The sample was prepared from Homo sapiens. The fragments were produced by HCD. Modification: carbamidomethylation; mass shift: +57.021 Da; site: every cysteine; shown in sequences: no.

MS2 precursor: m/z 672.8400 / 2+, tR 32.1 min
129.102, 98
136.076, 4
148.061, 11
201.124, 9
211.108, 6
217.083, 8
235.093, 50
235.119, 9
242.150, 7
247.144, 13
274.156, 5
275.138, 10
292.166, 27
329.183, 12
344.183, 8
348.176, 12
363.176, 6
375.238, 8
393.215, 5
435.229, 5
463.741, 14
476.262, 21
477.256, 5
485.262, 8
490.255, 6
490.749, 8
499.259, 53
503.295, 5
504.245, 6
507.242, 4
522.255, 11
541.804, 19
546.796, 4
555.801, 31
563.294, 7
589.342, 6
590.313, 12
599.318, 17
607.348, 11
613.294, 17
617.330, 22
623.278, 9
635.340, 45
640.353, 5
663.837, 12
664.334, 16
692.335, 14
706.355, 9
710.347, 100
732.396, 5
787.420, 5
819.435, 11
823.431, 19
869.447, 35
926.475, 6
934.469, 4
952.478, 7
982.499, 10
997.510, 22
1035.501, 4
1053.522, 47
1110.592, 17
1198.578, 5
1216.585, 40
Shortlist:
1) KYTELPHGAISE - very high
Mods: none
Monoisotopic mass: 1343.6721 Da
Backbone bonds with an ion: 11 of 11
Protein: dCTP pyrophosphatase 1 (DCTPP1, Q9H773)
Species: Homo sapiens
Neutral mass: 1343.665 Da
Residues whose order the peaks leave open: none
Identified fragments: immonium Y 136.08 | y1 148.06 | IS internal 201.12 | y2-H2O 217.08 | y2 235.09 | PH internal 235.12 | GAI internal 242.15 | b2-H2O 274.16 | b2-NH3 275.14 | b2 292.17 | GAIS internal 329.18 | TEL internal 344.18 | y3 348.18 | PHGA internal 363.18 | b3 393.22 | b7 2+ 435.23 | b8 2+ 463.74 | PHGAI internal 476.26 | b9-H2O 2+ 490.26 | b9-NH3 2+ 490.75 | b9 2+ 499.26 | b4-H2O 504.25 | YTEL internal 507.24 | b4 522.26 | b10-H2O 2+ 546.80 | b10 2+ 555.80 | PHGAIS internal 563.29 | b11-H2O 2+ 590.31 | b11 2+ 599.32 | a5 607.35 | y6 613.29 | b5-H2O 617.33 | b5 635.34 | precursor-H2O 2+ 663.84 | precursor-NH3 2+ 664.33 | y7-H2O 692.34 | y7 710.35 | b6 732.40 | y8 823.43 | b7 869.45 | b8 926.48 | y9-H2O 934.47 | y9 952.48 | b9 997.51 | y10-H2O 1035.50 | y10 1053.52 | b10 1110.59 | y11-H2O 1198.58 | y11 1216.59